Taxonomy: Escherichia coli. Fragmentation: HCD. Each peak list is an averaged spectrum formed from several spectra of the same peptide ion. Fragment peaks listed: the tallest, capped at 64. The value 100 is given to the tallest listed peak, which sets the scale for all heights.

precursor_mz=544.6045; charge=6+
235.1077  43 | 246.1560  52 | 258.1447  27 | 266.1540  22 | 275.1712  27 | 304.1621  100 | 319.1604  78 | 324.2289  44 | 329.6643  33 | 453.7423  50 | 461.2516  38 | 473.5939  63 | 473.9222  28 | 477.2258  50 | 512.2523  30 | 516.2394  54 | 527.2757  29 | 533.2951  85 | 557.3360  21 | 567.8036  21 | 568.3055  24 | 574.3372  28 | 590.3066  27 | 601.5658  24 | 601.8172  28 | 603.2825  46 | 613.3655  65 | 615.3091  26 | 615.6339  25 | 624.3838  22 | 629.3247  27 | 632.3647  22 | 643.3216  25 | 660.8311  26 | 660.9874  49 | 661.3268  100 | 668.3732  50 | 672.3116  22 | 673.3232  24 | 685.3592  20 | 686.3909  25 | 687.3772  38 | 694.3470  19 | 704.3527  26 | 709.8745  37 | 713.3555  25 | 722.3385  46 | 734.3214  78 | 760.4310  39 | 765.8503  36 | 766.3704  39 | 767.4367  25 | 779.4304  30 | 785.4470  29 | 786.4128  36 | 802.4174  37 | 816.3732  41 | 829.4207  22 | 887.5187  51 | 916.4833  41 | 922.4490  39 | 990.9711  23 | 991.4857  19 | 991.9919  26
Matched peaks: [(319.1604, "y3 +DGK"), (533.2951, "y5 +TI"), (632.3647, "y6 +V"), (779.4304, "y7 +F"), (916.4833, "y8 +H"), (527.2757, "y9^2 +H"), (722.3385, "y12^2 +TC(cam)E"), (765.8503, "y13^2 +S"), (816.3732, "y14^2 +T"), (603.2825, "b5"), (734.3214, "b6 +M"), (694.3470, "b18^3"), (258.1447, "y5-18^2")]
Candidate peptides:
1) MKVDEMVTVRDITLTSTC(cam)EHHFVTIDGK (prob. 90%)
Elemental formula: C139H228N38O46S3
Taxon: Escherichia coli